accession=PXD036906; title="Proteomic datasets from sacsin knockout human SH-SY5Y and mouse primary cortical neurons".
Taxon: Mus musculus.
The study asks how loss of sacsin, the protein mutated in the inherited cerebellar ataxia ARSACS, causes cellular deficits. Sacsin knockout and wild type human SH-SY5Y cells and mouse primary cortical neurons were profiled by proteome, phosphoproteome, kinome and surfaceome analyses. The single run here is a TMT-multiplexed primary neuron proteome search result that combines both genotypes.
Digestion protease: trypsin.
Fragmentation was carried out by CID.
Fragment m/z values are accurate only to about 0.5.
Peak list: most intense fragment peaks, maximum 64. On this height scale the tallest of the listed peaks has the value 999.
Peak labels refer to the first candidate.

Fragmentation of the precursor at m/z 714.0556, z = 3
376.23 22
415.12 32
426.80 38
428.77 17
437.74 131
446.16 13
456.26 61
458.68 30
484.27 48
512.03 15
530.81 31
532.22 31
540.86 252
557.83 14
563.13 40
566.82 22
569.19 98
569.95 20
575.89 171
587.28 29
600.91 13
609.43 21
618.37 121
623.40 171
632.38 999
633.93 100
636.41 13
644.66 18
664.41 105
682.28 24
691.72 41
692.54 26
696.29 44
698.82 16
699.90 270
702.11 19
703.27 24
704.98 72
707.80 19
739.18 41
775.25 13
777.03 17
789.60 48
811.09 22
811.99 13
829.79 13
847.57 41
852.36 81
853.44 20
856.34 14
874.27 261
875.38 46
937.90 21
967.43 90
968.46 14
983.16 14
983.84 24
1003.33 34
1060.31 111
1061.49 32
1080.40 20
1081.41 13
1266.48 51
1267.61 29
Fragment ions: 563.13 = y4+ | 874.27 = y7+ | 437.74 = y7++ | 1003.33 = y8+ | 1060.31 = y9+ | 530.81 = y9++ | 587.28 = y10++ | 456.26 = b2+ | 682.28 = b4+ | 852.36 = b6+ | 967.43 = b7+ | 1080.40 = b8+ | 540.86 = b8++ | 569.19 = b9++ | 1266.48 = b10+ | 633.93 = b10++ | 853.44 = b6+ 13C | 875.38 = y7+ 13C | 968.46 = b7+ 13C | 1061.49 = y9+ 13C | 1081.41 = b8+ 13C | 1267.61 = b10+ 13C
Hits: {"(tmt)-LIPEGIDIGEPLTDC(cam)LR": "almost certain"}
Theoretical neutral mass: 2139.1448 Da | Mass error: +0.1 ppm | Intensity explained: 36% | Cleavages seen: 8 of 16 | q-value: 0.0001 | Measured neutral mass: 2139.145 Da | Residues whose order the peaks leave open: L1-I2, P3-E4, G5-I6, P11-T13, D14-R17